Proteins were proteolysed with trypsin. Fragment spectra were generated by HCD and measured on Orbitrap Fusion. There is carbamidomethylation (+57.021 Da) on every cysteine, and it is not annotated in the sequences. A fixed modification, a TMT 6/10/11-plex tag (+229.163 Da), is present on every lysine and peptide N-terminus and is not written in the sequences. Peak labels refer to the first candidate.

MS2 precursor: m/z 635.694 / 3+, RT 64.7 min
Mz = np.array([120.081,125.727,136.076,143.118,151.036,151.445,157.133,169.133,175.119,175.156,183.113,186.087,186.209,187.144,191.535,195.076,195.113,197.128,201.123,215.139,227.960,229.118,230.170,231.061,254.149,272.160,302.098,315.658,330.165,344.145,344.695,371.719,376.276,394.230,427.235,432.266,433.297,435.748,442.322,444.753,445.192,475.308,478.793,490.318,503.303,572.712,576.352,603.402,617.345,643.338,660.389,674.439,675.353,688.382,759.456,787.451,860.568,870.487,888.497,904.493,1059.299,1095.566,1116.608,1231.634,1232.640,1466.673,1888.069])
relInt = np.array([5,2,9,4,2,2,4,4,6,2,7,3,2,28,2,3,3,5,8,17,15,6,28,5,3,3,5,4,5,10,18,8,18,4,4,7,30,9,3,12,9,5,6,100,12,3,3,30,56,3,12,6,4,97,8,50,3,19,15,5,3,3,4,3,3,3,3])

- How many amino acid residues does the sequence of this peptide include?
  Its length is 15 residues.

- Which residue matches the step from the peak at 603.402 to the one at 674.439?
  For a gap of 71.037, the match is alanine (A), with residue mass 71.037.

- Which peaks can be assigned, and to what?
  376.276 -> y_1 | 433.297 -> y_2 | 490.318 -> y_3 | 603.402 -> y_4 | 674.439 -> y_5 | 904.493 -> y_7 | 432.266 -> b_2 | 503.303 -> b_3 | 617.345 -> b_4 | 688.382 -> b_5 | 787.451 -> b_6 | 888.497 -> b_7 | 1116.608 -> b_9 | 1231.634 -> b_10 | 870.487 -> b_7-H2O | 475.308 -> a_3 | 660.389 -> a_5 | 759.456 -> a_6 | 183.113 -> int VT-H2O | 186.087 -> int AN | 187.144 -> int TL-CO | 197.128 -> int TL-H2O | 201.123 -> int VT | 215.139 -> int TL | 229.118 -> int LD | 231.061 -> int DD | 254.149 -> int AVT-H2O | 272.160 -> int AVT | 302.098 -> int DDA | 330.165 -> int TLD | 344.145 -> int LDD | 445.192 -> int TLDD | 230.170 -> intact tag | 1232.640 -> b_10 isotope

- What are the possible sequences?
  TTANAVTLDDALGGK, 99%

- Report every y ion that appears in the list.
  y1, y2, y3, y4, y5 and y7.

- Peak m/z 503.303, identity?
  The signal at m/z 503.303 corresponds to b_3, namely the first 3 residues (TTA), charge 1+.

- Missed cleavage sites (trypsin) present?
  No.

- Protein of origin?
  Cytosol aminopeptidase (loopin-1, Q7K2S9), residues 58 to 72.